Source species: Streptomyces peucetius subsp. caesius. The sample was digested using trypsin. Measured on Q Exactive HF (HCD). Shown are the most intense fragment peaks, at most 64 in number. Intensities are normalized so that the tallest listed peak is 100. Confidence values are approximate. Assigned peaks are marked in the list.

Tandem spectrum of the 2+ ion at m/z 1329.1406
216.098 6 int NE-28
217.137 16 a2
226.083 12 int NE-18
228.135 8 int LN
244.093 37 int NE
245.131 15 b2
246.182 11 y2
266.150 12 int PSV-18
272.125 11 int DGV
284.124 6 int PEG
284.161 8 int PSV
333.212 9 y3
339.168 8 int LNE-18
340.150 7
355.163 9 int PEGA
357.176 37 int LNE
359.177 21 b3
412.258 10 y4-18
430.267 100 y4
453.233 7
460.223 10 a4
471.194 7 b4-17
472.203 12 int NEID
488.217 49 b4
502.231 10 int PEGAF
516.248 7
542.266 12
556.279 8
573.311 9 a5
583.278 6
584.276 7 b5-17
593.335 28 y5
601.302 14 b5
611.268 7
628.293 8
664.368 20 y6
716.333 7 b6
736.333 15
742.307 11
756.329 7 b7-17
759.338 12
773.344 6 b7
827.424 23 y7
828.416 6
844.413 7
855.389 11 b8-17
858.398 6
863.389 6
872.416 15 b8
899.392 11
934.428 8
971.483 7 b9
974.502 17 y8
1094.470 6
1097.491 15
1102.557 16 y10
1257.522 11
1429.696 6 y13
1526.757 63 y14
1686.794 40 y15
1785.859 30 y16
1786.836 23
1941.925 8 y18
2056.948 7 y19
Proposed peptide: MLNEIDGVVC[+57.0215]PTPEGAFYAYPSVK (99%)
Modifications: carbamidomethylation on C10; Calculated monoisotopic mass: 2656.2553 Da; Intensity explained: 79%; Bonds covered: 18 of 23; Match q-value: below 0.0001; Precursor neutral mass: 2656.267 Da